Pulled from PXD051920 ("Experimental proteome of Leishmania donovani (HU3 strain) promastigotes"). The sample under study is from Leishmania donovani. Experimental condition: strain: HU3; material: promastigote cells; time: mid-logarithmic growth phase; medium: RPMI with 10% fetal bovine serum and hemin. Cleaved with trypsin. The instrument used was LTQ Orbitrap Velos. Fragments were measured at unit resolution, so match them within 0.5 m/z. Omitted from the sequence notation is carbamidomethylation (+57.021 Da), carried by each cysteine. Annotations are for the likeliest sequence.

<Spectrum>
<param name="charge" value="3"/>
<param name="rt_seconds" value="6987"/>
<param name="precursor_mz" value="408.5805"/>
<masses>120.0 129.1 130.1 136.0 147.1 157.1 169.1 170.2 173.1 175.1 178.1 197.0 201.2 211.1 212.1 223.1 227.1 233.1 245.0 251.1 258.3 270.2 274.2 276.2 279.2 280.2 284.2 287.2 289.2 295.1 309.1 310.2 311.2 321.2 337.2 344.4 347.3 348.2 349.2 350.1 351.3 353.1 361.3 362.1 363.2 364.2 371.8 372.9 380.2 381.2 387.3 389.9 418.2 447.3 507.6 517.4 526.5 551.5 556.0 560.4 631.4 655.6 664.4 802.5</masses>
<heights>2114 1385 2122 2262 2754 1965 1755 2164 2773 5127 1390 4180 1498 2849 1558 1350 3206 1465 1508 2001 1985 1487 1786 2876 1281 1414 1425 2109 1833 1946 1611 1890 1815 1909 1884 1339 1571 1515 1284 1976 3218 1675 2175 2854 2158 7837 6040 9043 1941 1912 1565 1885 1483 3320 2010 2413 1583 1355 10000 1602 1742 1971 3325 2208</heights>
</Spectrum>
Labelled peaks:
| m/z | ion |
|---|---|
| 147.1 | y_1 +K |
| 276.2 | y_2 +E |
| 517.4 | y_4 +IQ |
| 664.4 | y_5 +F |
| 507.6 | y_8(2+) +VIH |
| 556.0 | y_9(2+) +P |
| 211.1 | b_2 +LP |
| 310.2 | b_3 +V |
| 560.4 | b_5 +IH |
| 129.1 | y_1-H2O |
| 120.0 | F immonium |
Likeliest peptide: LPVIHFIQEK (confidence 99%)
Modified residues: none
Molecular formula: C59H94N14O14
Precursor error: +10.0 ppm
Bond coverage: 7 of 9
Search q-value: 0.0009